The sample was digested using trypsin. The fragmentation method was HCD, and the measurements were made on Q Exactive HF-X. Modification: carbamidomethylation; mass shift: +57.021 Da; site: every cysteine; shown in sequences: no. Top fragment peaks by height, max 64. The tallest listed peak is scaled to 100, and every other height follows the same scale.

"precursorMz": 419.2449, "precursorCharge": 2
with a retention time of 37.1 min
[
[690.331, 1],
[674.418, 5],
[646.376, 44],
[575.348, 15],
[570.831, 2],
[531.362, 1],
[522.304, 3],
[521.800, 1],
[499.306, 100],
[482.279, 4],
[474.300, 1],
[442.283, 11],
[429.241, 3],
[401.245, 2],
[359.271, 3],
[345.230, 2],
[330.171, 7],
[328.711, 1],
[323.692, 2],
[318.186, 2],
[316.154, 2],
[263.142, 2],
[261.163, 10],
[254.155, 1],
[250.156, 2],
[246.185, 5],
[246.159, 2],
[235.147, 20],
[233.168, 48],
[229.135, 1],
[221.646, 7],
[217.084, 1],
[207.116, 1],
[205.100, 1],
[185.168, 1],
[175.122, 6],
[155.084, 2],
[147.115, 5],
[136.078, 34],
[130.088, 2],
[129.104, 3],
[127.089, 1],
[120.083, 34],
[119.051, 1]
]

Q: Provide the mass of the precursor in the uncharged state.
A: 836.475 Da = 2 × (m/z − 1.00728).

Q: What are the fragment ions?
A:
  147.115 y1
  246.185 y2
  359.271 y3
  474.300 y4
  575.348 y5
  674.418 y6
  263.142 b2
  129.104 y1-18
  130.088 y1-17
  328.711 y6-18^2
  235.147 a2
  316.154 internal VTD
  330.171 internal TDI
  429.241 internal VTDI
  136.078 imm(Y)

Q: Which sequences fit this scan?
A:
#1 YVTDIVK | 99%

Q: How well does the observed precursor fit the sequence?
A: theoretical_mz=419.2395; error=+13.0 ppm.

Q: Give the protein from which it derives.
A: Beta sliding clamp (dnaN, A0A2X0S664, Brochothrix thermosphacta), residues 81 to 87 (other genes whose proteins hold it: 1).

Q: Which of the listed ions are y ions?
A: y1, y2, y3, y4, y5 and y6.